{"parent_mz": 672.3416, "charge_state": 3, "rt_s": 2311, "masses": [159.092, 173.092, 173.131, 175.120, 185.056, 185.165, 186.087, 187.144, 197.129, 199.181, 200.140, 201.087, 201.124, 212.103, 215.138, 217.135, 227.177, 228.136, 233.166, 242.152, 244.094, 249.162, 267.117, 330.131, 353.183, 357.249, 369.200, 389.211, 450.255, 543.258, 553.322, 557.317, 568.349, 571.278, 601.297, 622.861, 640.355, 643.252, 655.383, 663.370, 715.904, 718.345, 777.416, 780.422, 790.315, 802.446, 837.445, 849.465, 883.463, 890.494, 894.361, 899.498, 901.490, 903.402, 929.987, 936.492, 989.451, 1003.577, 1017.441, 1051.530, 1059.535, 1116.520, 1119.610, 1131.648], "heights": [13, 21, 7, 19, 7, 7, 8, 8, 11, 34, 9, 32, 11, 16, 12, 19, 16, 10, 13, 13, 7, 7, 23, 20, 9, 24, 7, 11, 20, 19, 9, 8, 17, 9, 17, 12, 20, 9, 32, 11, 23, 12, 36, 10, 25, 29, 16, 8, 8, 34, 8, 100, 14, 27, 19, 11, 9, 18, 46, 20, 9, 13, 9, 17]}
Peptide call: NEFHDFLNVPFSPNPLK 99%
Mods: none
Theoretical neutral mass: 2013.9949 Da
Precursor error: +4.0 ppm
Share of listed intensity explained: 34%
Bonds covered: 10 of 16
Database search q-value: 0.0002
Measured neutral mass: 2014.003 Da
Order not shown by the fragments: N1-E2, F3-D5, P13-N14, P15-K17
Fragment ions: 899.50 = y8 | 1017.44 = b8 | 655.38 = y6 | 802.45 = y7 | 903.40 = b7 | 790.32 = b6 | 357.25 = y3 | 450.26 = y8²⁺ | 543.26 = internal PFSPN | 568.35 = y5 | 1116.52 = b9 | 989.45 = a8 | 643.25 = b5 | 244.09 = b2
Likely interfering peptide: AEELQFIGQNEDALQILHSAIGHR (4+), giving 175.12 = y1 | 201.09 = b2 | 330.13 = b3 | 369.20 = y3 | 553.32 = y5 | 571.28 = b5 | 640.36 = y6 | 718.35 = b6 | 777.42 = y7 | 890.49 = y8 | 1003.58 = y9 | 1131.65 = y10

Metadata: Sample details: organism: Plasmodium falciparum; strain: NF54; extract: streptavidin pull-down of biotinylated proteins; method: nanoLC-MS/MS Orbitrap Exploris 480 DDA positive mode. Protease used: trypsin. For these spectra the fragmentation method was HCD.